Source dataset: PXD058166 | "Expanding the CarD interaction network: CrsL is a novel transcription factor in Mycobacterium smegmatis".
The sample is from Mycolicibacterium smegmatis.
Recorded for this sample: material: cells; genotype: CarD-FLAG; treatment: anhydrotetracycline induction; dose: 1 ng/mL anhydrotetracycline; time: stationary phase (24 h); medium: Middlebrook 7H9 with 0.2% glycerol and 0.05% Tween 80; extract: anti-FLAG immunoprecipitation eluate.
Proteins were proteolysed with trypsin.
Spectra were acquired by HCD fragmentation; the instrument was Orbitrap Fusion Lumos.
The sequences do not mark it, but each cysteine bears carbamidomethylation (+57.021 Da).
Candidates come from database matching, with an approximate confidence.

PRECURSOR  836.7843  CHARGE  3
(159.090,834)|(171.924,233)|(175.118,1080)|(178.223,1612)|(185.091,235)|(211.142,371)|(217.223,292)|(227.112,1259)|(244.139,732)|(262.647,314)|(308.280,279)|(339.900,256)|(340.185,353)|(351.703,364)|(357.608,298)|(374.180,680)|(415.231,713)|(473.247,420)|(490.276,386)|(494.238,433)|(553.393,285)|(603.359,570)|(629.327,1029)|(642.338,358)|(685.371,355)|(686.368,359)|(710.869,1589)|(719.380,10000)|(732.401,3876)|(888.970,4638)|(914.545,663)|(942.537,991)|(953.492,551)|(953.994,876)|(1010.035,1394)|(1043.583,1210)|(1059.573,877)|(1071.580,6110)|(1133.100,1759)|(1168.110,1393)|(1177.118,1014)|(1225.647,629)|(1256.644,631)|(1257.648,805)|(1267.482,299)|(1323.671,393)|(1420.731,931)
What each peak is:
* 719.380 = y13^2+
* 1071.580 = b9
* 888.970 = y16^2+
* 732.401 = b6
* 1133.100 = y20^2+
* 710.869 = y13-NH3^2+
* 1010.035 = y18^2+
* 227.112 = b2-NH3
* 1043.583 = a9
* 175.118 = y1
* 942.537 = b8
* 1420.731 = y13-NH3
* 1059.573 = y19^2+
* 953.994 = y17^2+ isotope
* 244.139 = b2
* 415.231 = b7^2+
* 374.180 = b3-NH3
* 914.545 = a8
* 1225.647 = b11
* 603.359 = b5
* 953.492 = y17^2+
* 473.247 = b4-NH3
* 1323.671 = y12-NH3
* 490.276 = b4
* 211.142 = int(PL)
* 351.703 = y6^2+
* 642.338 = y11^2+
* 685.371 = y6-NH3
* 340.185 = int(IEP)
Plausible peptides:
- SRFVIEPLEPGFGYTLGNSLRR 0.99
Molecular formula: C114H178N32O32
Cleavages seen: 11 of 21
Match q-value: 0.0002
Species: Mycolicibacterium smegmatis
Order not fixed by the main ion series: S1-R2, P10-G11, F12-L16, G17-R21